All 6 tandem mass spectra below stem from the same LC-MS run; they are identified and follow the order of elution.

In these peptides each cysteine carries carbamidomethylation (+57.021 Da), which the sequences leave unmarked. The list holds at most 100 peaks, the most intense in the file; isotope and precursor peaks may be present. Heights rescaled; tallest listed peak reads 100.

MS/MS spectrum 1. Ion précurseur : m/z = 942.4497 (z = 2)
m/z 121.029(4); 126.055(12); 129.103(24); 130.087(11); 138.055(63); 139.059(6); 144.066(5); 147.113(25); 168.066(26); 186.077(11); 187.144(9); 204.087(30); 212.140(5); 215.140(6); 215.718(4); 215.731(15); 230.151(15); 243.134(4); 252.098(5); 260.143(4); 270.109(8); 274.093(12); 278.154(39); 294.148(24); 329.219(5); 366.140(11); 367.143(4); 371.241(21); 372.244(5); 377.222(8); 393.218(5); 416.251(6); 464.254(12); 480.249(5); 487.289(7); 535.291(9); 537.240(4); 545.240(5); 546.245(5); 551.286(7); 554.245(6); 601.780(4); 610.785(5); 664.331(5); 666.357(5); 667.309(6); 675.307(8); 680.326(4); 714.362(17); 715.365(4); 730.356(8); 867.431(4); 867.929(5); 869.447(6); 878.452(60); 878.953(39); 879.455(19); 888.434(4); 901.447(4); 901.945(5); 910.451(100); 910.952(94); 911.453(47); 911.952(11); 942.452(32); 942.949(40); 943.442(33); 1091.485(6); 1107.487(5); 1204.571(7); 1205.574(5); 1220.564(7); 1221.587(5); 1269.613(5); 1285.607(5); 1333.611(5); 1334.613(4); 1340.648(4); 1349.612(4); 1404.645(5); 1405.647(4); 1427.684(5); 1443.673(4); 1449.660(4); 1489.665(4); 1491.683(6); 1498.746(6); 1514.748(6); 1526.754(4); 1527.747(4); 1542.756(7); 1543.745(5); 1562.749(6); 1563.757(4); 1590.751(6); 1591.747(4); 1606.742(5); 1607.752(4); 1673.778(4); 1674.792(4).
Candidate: TIRPM[+15.9949]DM[+15.9949]ETIEASVMK
P(correct): 0.98
Calculated mass: 1882.8839 Da
Precursor mass error: +0.5 ppm
Bond coverage: 10 of 15
Source protein: Pyruvate dehydrogenase E1 component subunit beta, mitochondrial (PDHB, P11177)
Peak annotations:
* 129.10 = y1-H2O
* 130.09 = y1-NH3
* 147.11 = y1
* 187.14 = a2
* 215.14 = b2
* 260.14 = y2-H2O
* 278.15 = y2
* 371.24 = b3
* 372.24 = b3 isotope
* 377.22 = y3
* 464.25 = y4
* 535.29 = y5
* 545.24 = b9-H2O++
* 554.25 = b9++
* 601.78 = b10-H2O++
* 610.79 = b10++
* 664.33 = y6
* 666.36 = b6-CH4SO
* 675.31 = b11++
* 730.36 = b6
* 910.45 = prec-CH4SO++
* 910.95 = prec-CH4SO++ isotope
* 911.45 = prec-CH4SO++ 2nd isotope
* 911.95 = prec-CH4SO++ 3rd isotope
* 942.45 = prec++
* 942.95 = prec++ isotope
* 943.44 = prec++ 2nd isotope
* 1107.49 = b9
* 1205.57 = y11-CH4SO
* 1220.56 = b10
* 1285.61 = b11-CH4SO
* 1349.61 = b11
* 1443.67 = b13-CH4SO
* 1449.66 = y13-CH4SO
* 1489.67 = b13-H2O
* 1542.76 = b14-CH4SO
* 1606.74 = b14
* 1607.75 = b14 isotope

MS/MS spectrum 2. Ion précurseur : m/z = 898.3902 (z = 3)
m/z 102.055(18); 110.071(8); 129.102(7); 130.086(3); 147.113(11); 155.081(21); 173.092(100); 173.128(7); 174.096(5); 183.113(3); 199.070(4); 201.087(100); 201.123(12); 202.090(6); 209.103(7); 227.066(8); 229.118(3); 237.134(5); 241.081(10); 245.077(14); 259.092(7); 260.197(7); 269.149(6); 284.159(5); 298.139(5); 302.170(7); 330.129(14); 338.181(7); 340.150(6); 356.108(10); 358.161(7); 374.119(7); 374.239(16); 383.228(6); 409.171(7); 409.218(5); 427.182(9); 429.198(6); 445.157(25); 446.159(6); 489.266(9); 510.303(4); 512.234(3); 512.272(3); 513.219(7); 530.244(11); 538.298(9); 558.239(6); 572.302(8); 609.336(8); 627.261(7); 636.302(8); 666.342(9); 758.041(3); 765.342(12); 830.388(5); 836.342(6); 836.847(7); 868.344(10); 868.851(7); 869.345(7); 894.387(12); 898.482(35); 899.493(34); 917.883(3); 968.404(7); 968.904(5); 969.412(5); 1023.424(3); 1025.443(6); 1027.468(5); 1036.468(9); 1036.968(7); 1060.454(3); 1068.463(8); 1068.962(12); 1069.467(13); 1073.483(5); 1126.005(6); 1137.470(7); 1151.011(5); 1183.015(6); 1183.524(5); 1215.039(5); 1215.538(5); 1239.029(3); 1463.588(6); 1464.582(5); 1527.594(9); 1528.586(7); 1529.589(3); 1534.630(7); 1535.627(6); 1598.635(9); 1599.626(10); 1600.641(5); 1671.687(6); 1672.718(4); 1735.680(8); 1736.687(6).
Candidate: AEEDLSITVHATCENEEEM[+15.9949]DNLK
P(correct): 0.99
Calculated mass: 2692.1480 Da
Precursor mass error: +0.3 ppm
Bond coverage: 18 of 22
Source protein: Integrin alpha-4 (ITGA4, P13612)
Peak annotations:
* 102.06 = immonium E
* 110.07 = immonium H
* 129.10 = y1-H2O
* 130.09 = y1-NH3
* 147.11 = y1
* 173.09 = a2
* 173.13 = int LS-CO
* 174.10 = a2 isotope
* 183.11 = int LS-H2O
* 201.09 = b2
* 201.12 = int LS
* 202.09 = b2 isotope
* 209.10 = int HA
* 227.07 = int ED-H2O
* 229.12 = int DL
* 237.13 = int VH
* 241.08 = int EE-H2O
* 245.08 = int ED
* 259.09 = int EE
* 260.20 = y2
* 284.16 = int SIT-H2O
* 302.17 = int SIT
* 330.13 = b3
* 338.18 = int TVH
* 340.15 = int EDL-H2O
* 356.11 = int EED-H2O
* 358.16 = int EDL
* 374.12 = int EED
* 374.24 = y3
* 409.22 = int TVHA
* 445.16 = b4
* 446.16 = b4 isotope
* 489.27 = y4
* 530.24 = a5
* 558.24 = b5
* 572.30 = y5-CH4SO
* 627.26 = b6-H2O
* 636.30 = y5
* 765.34 = y6
* 830.39 = y7-CH4SO
* 868.34 = y14++
* 868.85 = y14++ isotope
* 869.35 = y14++ 2nd isotope
* 894.39 = y7
* 917.88 = y15++
* 968.40 = y16++
* 968.90 = y16++ isotope
* 969.41 = y16++ 2nd isotope
* 1023.42 = y8
* 1036.47 = y18-CH4SO++
* 1036.97 = y18-CH4SO++ isotope
* 1068.46 = y18++
* 1068.96 = y18++ isotope
* 1069.47 = y18++ 2nd isotope
* 1137.47 = y9
* 1463.59 = y12-CH4SO
* 1464.58 = y12-CH4SO isotope
* 1527.59 = y12
* 1528.59 = y12 isotope
* 1529.59 = y12 2nd isotope
* 1534.63 = y13-CH4SO
* 1535.63 = y13-CH4SO isotope
* 1598.64 = y13
* 1599.63 = y13 isotope
* 1600.64 = y13 2nd isotope
* 1671.69 = y14-CH4SO
* 1735.68 = y14
* 1736.69 = y14 isotope

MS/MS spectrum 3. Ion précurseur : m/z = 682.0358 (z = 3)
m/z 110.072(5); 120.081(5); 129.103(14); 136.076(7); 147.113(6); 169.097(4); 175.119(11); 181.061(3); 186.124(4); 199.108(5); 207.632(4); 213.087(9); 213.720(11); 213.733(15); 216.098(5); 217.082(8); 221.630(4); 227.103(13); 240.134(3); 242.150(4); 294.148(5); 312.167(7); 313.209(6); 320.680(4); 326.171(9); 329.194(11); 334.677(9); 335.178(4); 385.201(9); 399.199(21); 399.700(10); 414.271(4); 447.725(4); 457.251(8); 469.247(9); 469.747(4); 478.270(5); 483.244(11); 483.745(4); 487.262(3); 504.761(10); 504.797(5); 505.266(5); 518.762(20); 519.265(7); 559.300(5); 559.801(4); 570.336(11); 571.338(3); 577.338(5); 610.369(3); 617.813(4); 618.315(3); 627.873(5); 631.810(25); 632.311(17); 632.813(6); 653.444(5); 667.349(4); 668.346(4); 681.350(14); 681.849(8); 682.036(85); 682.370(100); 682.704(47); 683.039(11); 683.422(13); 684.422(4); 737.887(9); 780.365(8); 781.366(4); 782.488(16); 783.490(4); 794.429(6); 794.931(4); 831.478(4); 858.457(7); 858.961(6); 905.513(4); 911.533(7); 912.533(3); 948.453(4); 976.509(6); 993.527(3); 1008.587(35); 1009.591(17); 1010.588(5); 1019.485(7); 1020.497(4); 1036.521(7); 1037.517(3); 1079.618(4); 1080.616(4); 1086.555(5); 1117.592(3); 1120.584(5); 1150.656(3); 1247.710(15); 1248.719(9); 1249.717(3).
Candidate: RREPEEPAAPEVLLQPGR
P(correct): 0.99
Calculated mass: 2043.0861 Da
Precursor mass error: -0.3 ppm
Bond coverage: 13 of 17
Source protein: DENN domain-containing protein 11 (DENND11, A4D1U4)
Peak annotations:
* 169.10 = int PA
* 175.12 = y1
* 199.11 = int EP-CO
* 221.63 = b3++
* 227.10 = int EP
* 240.13 = int PAA
* 242.15 = int LQ
* 312.17 = y3-NH3
* 313.21 = b2
* 326.17 = int PEV
* 329.19 = y3
* 334.68 = b5++
* 335.18 = b5++ isotope
* 399.20 = b6++
* 399.70 = b6++ isotope
* 447.73 = b7++
* 457.25 = y4
* 483.24 = b8++
* 483.75 = b8++ isotope
* 504.80 = y9++
* 518.76 = b9++
* 519.27 = b9++ isotope
* 570.34 = y5
* 571.34 = y5 isotope
* 631.81 = b11++
* 632.31 = b11++ isotope
* 632.81 = b11++ 2nd isotope
* 668.35 = b5
* 682.04 = prec+++
* 682.37 = prec+++ isotope
* 682.70 = prec+++ 2nd isotope
* 683.04 = prec+++ 3rd isotope
* 737.89 = b13++
* 780.37 = b6-NH3
* 781.37 = b6-NH3 isotope
* 782.49 = y7
* 783.49 = y7 isotope
* 794.43 = b14++
* 794.93 = b14++ isotope
* 858.46 = b15++
* 858.96 = b15++ isotope
* 911.53 = y8
* 912.53 = y8 isotope
* 948.45 = b8-NH3
* 1008.59 = y9
* 1009.59 = y9 isotope
* 1010.59 = y9 2nd isotope
* 1019.49 = b9-NH3
* 1020.50 = b9-NH3 isotope
* 1036.52 = b9
* 1037.52 = b9 isotope
* 1079.62 = y10
* 1080.62 = y10 isotope
* 1150.66 = y11
* 1247.71 = y12
* 1248.72 = y12 isotope
* 1249.72 = y12 2nd isotope

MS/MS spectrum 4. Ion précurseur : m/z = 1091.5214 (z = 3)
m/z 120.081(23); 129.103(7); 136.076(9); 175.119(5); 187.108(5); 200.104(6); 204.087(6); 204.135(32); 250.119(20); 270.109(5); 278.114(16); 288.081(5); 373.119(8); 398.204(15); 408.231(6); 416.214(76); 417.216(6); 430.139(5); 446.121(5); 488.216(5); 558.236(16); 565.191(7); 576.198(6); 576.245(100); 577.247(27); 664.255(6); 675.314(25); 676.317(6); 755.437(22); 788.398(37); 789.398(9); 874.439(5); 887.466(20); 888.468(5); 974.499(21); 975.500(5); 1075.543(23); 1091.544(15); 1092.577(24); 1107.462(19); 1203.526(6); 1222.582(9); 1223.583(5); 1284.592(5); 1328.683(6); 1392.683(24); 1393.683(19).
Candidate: NYDGDVQSDILAQGFGSLGLM[+15.9949]TSVLVCPDGK
P(correct): 0.90
Calculated mass: 3271.5377 Da
Precursor mass error: +1.4 ppm
Bond coverage: 14 of 30
Peak annotations:
* 120.08 = immonium F
* 129.10 = y1-H2O
* 136.08 = immonium Y
* 187.11 = y2-NH3
* 200.10 = int AQ
* 204.14 = y2
* 250.12 = a2
* 270.11 = int PDG
* 278.11 = b2
* 288.08 = int DGD
* 373.12 = int CPD
* 398.20 = y4-H2O
* 416.21 = y4
* 417.22 = y4 isotope
* 430.14 = int CPDG
* 558.24 = y5-H2O
* 565.19 = b5
* 576.25 = y5
* 577.25 = y5 isotope
* 664.26 = b6
* 675.31 = y6
* 676.32 = y6 isotope
* 788.40 = y7
* 789.40 = y7 isotope
* 887.47 = y8
* 888.47 = y8 isotope
* 974.50 = y9
* 975.50 = y9 isotope
* 1075.54 = y10
* 1107.46 = b10
* 1203.53 = b11-NH3
* 1222.58 = y11
* 1223.58 = y11 isotope
* 1328.68 = y13-CH4SO
* 1392.68 = y13
* 1393.68 = y13 isotope

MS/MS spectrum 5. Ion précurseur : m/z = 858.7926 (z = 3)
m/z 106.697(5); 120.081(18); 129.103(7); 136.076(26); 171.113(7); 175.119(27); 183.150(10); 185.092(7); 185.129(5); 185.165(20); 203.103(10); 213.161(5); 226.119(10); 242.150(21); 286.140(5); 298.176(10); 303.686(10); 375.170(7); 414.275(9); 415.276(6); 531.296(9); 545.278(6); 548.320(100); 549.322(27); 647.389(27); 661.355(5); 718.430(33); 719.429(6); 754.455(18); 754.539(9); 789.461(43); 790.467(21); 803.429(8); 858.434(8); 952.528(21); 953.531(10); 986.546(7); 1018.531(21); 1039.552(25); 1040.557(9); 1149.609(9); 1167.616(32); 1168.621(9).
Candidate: TTLTYVAAVAVGM[+15.9949]LGASYAAVPLYR
P(correct): 0.90
Calculated mass: 2573.3563 Da
Precursor mass error: -0.1 ppm
Bond coverage: 9 of 24
Source protein: Cytochrome c oxidase assembly protein COX11, mitochondrial (COX11, Q9Y6N1)
Peak annotations:
* 136.08 = immonium Y
* 171.11 = int VA
* 175.12 = y1
* 185.09 = b2-H2O
* 203.10 = b2
* 242.15 = int VAA
* 298.18 = b3-H2O
* 375.17 = int AVGM[+15.9949]
* 531.30 = y4-NH3
* 548.32 = y4
* 549.32 = y4 isotope
* 647.39 = y5
* 661.36 = b6-H2O
* 718.43 = y6
* 719.43 = y6 isotope
* 789.46 = y7
* 790.47 = y7 isotope
* 803.43 = b8-H2O
* 952.53 = y8
* 953.53 = y8 isotope
* 1039.55 = y9
* 1040.56 = y9 isotope
* 1149.61 = y11-H2O
* 1167.62 = y11
* 1168.62 = y11 isotope

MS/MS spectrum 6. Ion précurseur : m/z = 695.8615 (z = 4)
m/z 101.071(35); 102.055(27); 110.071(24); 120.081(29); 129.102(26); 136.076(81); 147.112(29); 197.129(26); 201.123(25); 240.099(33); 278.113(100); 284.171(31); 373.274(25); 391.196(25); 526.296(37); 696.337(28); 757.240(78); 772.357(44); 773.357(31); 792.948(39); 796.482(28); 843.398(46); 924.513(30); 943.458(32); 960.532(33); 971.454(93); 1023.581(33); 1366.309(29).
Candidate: ATGREQEAQVEQLLGM[+15.9949]VEGLVLEHK
P(correct): 0.90
Calculated mass: 2779.4174 Da
Precursor mass error: -0.2 ppm
Bond coverage: 8 of 24
Source protein: GTPase IMAP family member 1 (GIMAP1, Q8WWP7)
Peak annotations:
* 101.07 = immonium Q
* 102.06 = immonium E
* 110.07 = immonium H
* 129.10 = y1-H2O
* 147.11 = y1
* 284.17 = y2
* 526.30 = y4
* 772.36 = b7
* 773.36 = b7 isotope
* 843.40 = b8
* 924.51 = y8
* 943.46 = a9
* 971.45 = b9
* 1023.58 = y9

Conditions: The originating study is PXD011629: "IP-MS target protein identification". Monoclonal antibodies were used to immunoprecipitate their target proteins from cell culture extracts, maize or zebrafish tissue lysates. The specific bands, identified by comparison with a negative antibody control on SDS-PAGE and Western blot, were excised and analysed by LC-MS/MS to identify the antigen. Protease: trypsin. The experiment used HCD for fragmentation.